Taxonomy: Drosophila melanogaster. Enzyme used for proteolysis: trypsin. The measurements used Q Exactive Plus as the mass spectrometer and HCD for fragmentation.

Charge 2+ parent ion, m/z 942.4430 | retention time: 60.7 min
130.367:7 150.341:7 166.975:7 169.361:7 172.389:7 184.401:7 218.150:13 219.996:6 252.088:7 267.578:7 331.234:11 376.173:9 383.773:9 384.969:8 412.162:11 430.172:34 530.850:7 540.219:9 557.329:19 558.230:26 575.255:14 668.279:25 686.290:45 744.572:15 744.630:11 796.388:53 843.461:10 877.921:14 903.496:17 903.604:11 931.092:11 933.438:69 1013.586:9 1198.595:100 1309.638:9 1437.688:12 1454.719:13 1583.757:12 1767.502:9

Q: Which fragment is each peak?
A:
218.150  y2
331.234  y3
557.329  y5
843.461  y8
1198.595  y11
1454.719  y13
796.388  y14 2+
877.921  y15 2+
430.172  b3
558.230  b4
686.290  b5
1309.638  y12-NH3
1437.688  y13-NH3
412.162  b3-H2O
540.219  b4-H2O
668.279  b5-H2O
933.438  parent-H2O 2+

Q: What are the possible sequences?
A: EYHQQPEEATNPELAK
Confidence: near certain

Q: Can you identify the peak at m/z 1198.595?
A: For m/z 1198.595, the assignment is y11: the last 11 residues (PEEATNPELAK), charge 1+.